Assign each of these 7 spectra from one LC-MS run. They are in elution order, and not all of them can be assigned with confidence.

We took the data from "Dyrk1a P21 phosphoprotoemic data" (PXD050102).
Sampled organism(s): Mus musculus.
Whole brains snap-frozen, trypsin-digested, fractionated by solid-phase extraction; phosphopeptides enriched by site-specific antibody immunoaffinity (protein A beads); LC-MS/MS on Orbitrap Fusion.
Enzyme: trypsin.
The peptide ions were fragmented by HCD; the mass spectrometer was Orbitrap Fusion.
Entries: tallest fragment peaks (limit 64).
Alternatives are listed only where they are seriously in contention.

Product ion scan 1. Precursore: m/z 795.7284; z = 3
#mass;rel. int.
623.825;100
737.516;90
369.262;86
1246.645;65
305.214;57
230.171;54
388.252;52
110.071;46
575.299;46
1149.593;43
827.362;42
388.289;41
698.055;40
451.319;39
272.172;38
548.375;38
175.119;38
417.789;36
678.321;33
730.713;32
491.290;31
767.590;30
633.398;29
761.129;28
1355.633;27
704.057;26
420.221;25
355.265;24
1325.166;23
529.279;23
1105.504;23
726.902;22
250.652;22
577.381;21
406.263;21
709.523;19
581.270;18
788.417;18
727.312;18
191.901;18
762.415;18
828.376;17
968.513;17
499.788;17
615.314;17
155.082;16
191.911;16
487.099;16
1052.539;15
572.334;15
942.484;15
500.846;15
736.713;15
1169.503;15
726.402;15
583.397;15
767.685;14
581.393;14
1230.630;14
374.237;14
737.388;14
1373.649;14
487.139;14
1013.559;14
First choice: [+304.2071]-TPT[+79.9663]DSPGVPPSANAHHLFR [35%]; alternatively [+304.2071]-TPTDS[+79.9663]PGVPPSANAHHLFR [30%]; alternatively [+304.2071]-T[+79.9663]PTDSPGVPPSANAHHLFR [20%]
The peaks do not settle the modification site.
Marked peaks for the first candidate: imm. H = 110.071; y1 = 175.119; cleaved tag = 305.214; b1 = 406.263; y4 = 572.334; y10++ = 575.299; y11-NH3++ = 615.314; y11++ = 623.825; b5-H3PO4 = 788.417; b7-H3PO4 = 942.484; y9 = 1052.539; y10 = 1149.593; y11 = 1246.645

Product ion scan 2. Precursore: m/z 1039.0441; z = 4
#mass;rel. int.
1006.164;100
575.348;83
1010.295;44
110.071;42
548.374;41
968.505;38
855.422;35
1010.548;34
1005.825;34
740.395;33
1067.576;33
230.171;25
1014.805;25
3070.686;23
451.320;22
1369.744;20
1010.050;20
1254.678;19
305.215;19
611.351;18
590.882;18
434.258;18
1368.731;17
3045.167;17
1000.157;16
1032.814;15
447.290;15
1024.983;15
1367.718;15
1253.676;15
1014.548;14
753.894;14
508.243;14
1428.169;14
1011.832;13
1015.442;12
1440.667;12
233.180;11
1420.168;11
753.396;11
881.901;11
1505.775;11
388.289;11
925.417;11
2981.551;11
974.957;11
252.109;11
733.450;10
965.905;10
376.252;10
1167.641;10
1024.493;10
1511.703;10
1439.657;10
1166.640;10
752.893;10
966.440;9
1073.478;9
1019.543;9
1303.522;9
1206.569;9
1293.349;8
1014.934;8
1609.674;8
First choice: [+304.2071]-AAQPPT[+79.9663]ETAESSQAEEEK[+304.2071]DAVDEAK[+304.2071]PK[+304.2071] [40%]; alternatively [+304.2071]-AAQPPTET[+79.9663]AESSQAEEEK[+304.2071]DAVDEAK[+304.2071]PK[+304.2071] [20%]; alternatively [+304.2071]-AAQPPTETAES[+79.9663]SQAEEEK[+304.2071]DAVDEAK[+304.2071]PK[+304.2071] [15%]; alternatively [+304.2071]-AAQPPTETAESS[+79.9663]QAEEEK[+304.2071]DAVDEAK[+304.2071]PK[+304.2071] [15%]
The peaks do not settle the modification site.
Marked peaks for the first candidate: cleaved tag = 305.215; b1 = 376.252; b2 = 447.290; y1 = 451.320; y2 = 548.374; b3 = 575.348; y5++ = 590.882; y8++ = 733.450; precursor-H3PO4++++ = 1014.548; precursor-H3PO4++++ isotope = 1014.805

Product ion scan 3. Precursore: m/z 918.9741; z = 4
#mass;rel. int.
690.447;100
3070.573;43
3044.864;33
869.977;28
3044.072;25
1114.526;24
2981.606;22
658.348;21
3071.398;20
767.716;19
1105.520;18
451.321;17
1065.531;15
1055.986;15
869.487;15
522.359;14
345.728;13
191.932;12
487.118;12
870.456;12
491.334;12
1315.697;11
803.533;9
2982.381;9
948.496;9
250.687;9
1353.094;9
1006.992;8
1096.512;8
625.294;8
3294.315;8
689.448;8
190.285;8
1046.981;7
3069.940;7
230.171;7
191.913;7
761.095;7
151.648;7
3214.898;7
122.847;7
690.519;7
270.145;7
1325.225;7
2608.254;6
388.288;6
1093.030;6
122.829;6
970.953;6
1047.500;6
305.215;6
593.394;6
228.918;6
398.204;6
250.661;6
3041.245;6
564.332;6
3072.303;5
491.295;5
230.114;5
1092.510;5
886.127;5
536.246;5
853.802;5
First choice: [+304.2071]-SATPATDGRAT[+79.9663]PATEESTVPATQSSALPAAK[+304.2071] [85%]; alternatively another sequence or form [15%]
Matched intensity: 38%
Marked peaks: ATP internal = 270.145; cleaved tag = 305.215; y4++ = 345.728; PATQ internal = 398.204; y1 = 451.321; y2 = 522.359; b3 = 564.332; y3 = 593.394; b11-H3PO4++ = 658.348; y4 = 690.447; y5 = 803.533; b7 = 948.496; b16++ = 970.953; b18-H2O++ = 1055.986; b19-H3PO4++ = 1065.531; b19-H2O++ = 1105.520; b19++ = 1114.526; b11-H3PO4 = 1315.697

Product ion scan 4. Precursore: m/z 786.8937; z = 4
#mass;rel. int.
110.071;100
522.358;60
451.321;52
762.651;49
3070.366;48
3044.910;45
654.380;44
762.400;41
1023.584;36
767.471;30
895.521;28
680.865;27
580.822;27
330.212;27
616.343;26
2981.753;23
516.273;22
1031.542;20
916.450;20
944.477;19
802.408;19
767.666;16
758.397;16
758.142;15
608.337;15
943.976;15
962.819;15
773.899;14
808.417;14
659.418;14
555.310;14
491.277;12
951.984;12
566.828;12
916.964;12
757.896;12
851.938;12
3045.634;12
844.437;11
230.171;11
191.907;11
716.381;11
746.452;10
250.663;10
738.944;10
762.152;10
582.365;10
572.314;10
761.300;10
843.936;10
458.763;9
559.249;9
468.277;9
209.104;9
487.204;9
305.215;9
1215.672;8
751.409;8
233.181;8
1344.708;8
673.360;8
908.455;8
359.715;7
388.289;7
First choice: [+304.2071]-YSVLQQHAEADGVEALDS[+79.9663]TSHAK[+304.2071] [75%]; alternatively [+304.2071]-YSVLQQHAEADGVEALDST[+79.9663]SHAK[+304.2071] [20%]
The peaks do not settle the modification site.
Marked peaks for the first candidate: imm. H = 110.071; HA internal = 209.104; cleaved tag = 305.215; y3++ = 330.212; y1 = 451.321; y6-H3PO4++ = 458.763; b1 = 468.277; y7-H3PO4++ = 516.273; y2 = 522.358; b2 = 555.310; b7-NH3++ = 572.314; b7++ = 580.822; y9-H3PO4++ = 608.337; b8++ = 616.343; b3 = 654.380; y3 = 659.418; b9++ = 680.865; b10++ = 716.381; y4 = 746.452; precursor-H3PO4++++ = 762.400; precursor-H3PO4++++ isotope = 762.651; b4 = 767.471; b11++ = 773.899; b12++ = 802.408; y13-H3PO4++ = 808.417; y14-H3PO4++ = 843.936; y14-H3PO4++ isotope = 844.437; b13++ = 851.938; b5 = 895.521; y15-H3PO4++ = 908.455; b14++ = 916.450; y16-H3PO4++ = 943.976; y16-H3PO4++ isotope = 944.477; b15++ = 951.984; b6 = 1023.584; y7-H3PO4 = 1031.542; y9-H3PO4 = 1215.672; y10-H3PO4 = 1344.708

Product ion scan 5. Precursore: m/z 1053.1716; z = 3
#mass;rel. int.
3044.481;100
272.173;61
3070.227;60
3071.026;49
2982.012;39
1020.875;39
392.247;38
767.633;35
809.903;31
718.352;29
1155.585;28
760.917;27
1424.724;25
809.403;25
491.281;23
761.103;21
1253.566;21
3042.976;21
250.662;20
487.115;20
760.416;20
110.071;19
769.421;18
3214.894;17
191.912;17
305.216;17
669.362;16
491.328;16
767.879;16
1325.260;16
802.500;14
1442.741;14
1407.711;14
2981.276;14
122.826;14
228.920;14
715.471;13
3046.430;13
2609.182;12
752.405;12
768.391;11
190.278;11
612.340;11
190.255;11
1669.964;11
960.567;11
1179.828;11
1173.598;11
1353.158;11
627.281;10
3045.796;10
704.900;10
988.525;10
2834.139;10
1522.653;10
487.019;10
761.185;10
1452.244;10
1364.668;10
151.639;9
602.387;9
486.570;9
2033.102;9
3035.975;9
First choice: [+304.2071]-SPLLSASHS[+79.9663]GNVTPTAPPYLQESS[+79.9663]PR [70%]; alternatively [+304.2071]-SPLLSASHS[+79.9663]GNVTPTAPPYLQES[+79.9663]SPR [10%]; alternatively [+304.2071]-SPLLSAS[+79.9663]HSGNVTPTAPPYLQESS[+79.9663]PR [5%]; alternatively another sequence or form [15%]
The peaks do not settle the modification site.
Marked peaks for the first candidate: imm. H = 110.071; y2 = 272.173; cleaved tag = 305.216; b1 = 392.247; b3 = 602.387; b10-H3PO4++ = 612.340; y10++ = 627.281; b11-H3PO4++ = 669.362; b4 = 715.471; b11++ = 718.352; b12++ = 767.879; b13-H3PO4++ = 769.421; b5 = 802.500; b13-H2O++ = 809.403; b13-NH3++ = 809.903; b7 = 960.567; y10-H3PO4 = 1155.585; y10 = 1253.566; y13-H3PO4 = 1424.724

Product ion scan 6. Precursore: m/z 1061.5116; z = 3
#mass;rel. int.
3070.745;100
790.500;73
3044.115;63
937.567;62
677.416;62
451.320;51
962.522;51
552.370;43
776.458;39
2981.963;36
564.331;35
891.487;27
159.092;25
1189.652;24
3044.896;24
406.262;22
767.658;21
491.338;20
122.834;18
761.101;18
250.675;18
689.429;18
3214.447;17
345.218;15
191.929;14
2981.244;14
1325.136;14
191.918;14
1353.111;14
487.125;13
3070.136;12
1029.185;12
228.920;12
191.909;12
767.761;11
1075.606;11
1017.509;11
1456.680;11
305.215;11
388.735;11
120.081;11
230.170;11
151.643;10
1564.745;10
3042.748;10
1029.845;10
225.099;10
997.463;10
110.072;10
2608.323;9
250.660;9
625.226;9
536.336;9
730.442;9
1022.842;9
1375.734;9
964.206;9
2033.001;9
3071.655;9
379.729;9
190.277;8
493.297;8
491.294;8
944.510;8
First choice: [+304.2071]-TSALLFSS[+79.9663]DEEDQWNIADSHTK[+304.2071] [60%]; alternatively [+304.2071]-TSALLFS[+79.9663]SDEEDQWNIADSHTK[+304.2071] [35%]
The peaks do not settle the modification site.
Marked peaks for the first candidate: imm. H = 110.072; imm. F = 120.081; imm. W = 159.092; SH internal = 225.099; cleaved tag = 305.215; y3++ = 345.218; y4-H2O++ = 379.729; y4++ = 388.735; b1 = 406.262; y1 = 451.320; b2 = 493.297; a3 = 536.336; y2 = 552.370; b3 = 564.331; b4 = 677.416; y3 = 689.429; y4 = 776.458; b5 = 790.500; y5 = 891.487; b6 = 937.567; y6-H2O = 944.510; y6 = 962.522; y7 = 1075.606; y8 = 1189.652; y9 = 1375.734

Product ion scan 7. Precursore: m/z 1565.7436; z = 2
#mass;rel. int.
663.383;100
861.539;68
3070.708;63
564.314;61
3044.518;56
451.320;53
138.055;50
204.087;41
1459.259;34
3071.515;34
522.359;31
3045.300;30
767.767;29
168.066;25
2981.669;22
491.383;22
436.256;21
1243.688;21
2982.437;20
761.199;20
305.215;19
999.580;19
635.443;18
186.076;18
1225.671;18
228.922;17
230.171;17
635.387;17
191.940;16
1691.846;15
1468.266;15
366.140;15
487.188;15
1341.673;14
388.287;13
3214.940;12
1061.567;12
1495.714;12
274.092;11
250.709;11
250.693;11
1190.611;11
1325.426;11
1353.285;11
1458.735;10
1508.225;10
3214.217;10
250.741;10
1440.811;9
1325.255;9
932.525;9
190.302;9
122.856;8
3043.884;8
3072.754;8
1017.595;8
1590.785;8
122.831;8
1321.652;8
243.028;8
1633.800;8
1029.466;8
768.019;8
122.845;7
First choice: [+304.2071]-MQVPTAEEMSSLT[+79.9663]PESS[+79.9663]PELAK[+304.2071] [80%]; alternatively [+304.2071]-MQVPTAEEMSSLT[+79.9663]PES[+79.9663]SPELAK[+304.2071] [15%]
The peaks do not settle the modification site.
Marked peaks for the first candidate: cleaved tag = 305.215; b1 = 436.256; y1 = 451.320; y2 = 522.359; b2 = 564.314; a3 = 635.387; y3 = 635.443; b3 = 663.383; y5 = 861.539; b6 = 932.525; y7-H3PO4 = 1017.595; b7 = 1061.567; b8 = 1190.611; y9-H3PO4 = 1243.688; b9 = 1321.652; y9 = 1341.673; b11 = 1495.714; b12-H2O = 1590.785; b13-H3PO4 = 1691.846